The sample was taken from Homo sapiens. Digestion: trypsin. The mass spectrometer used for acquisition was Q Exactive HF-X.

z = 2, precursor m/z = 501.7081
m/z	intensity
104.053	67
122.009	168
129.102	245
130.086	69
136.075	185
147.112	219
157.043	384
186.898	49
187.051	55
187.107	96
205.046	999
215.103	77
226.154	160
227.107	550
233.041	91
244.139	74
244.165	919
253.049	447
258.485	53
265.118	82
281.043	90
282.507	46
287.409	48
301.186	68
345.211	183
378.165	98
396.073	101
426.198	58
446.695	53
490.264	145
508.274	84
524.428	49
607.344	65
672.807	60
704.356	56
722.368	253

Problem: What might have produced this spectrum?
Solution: C(+45.99)MDVYTPK, near certain, 99%

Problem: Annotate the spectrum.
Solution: Imm-M (104.053) | a1 (122.009) | y1-H2O (129.102) | y1-NH3 (130.086) | Imm-Y (136.075) | y1 (147.112) | internal-DV-CO (187.107) | internal-DV (215.103) | y2-H2O (226.154) | y2 (244.165) | a2 (253.049) | internal-YT (265.118) | b2 (281.043) | y3 (345.211) | internal-DVY (378.165) | b3 (396.073) | y4-H2O (490.264) | y4 (508.274) | y5 (607.344) | y6-H2O (704.356) | y6 (722.368)

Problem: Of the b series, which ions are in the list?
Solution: b2 and b3.